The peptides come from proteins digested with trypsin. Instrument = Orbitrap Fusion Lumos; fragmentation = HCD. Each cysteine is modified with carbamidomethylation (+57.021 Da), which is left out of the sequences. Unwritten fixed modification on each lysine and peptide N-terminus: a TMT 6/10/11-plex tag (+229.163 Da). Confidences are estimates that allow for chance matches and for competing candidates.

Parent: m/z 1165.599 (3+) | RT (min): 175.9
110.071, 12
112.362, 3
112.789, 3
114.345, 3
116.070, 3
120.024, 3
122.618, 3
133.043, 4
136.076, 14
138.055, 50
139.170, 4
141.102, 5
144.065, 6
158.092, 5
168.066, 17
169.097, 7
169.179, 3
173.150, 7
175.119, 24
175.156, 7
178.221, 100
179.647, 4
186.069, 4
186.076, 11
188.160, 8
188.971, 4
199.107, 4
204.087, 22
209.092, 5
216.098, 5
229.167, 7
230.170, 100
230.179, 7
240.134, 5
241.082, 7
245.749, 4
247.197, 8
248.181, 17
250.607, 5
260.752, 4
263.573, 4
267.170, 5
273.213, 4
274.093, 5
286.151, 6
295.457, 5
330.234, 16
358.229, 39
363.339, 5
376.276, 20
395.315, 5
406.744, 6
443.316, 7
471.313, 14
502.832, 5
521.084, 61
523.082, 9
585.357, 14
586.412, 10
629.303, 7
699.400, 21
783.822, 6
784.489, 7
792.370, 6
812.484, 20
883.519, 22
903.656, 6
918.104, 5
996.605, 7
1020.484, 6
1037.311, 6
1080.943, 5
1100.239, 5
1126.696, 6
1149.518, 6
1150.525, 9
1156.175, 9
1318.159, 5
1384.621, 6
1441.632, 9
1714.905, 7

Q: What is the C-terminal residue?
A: R = arginine.

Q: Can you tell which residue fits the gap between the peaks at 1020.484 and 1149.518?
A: The residue mass of glutamate (E) is 129.043, which matches the gap of 129.034.

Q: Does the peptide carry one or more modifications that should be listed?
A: No, none.

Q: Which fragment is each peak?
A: 175.119: y1; 629.303: y4; 792.370: y5; 1020.484: y7; 1149.518: y8; 1441.632: y10; 358.229: b1; 471.313: b2; 585.357: b3; 699.400: b4; 812.484: b5; 883.519: b6; 996.605: b7; 158.092: y1-NH3; 286.151: y2-NH3; 330.234: a1; 443.316: a2; 784.489: a5; 133.043: imm. C(cam); 136.076: imm. Y; 230.170: whole tag

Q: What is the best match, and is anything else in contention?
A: QLNNLALLCQNQGKYEEVEYYYQR 99%